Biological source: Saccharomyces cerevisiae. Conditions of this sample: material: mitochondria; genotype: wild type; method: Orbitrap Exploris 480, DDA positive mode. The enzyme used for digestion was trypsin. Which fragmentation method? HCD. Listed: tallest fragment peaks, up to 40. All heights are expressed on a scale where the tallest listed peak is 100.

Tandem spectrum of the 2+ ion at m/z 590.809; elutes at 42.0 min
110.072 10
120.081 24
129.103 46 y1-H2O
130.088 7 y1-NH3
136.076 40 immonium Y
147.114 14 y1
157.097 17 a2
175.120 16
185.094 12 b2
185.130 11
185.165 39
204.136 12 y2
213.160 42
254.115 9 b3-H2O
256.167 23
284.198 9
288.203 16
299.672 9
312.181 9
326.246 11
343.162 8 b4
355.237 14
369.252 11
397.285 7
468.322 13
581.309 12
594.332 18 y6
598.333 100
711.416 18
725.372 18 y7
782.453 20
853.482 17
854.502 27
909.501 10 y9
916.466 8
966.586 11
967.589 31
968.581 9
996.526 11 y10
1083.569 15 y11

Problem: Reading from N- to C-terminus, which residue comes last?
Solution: Lysine [K].

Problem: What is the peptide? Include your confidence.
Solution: PSSALMGYGLGK - 99%

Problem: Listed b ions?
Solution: b2 and b4.

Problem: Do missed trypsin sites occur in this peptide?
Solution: Missed cleavages: none.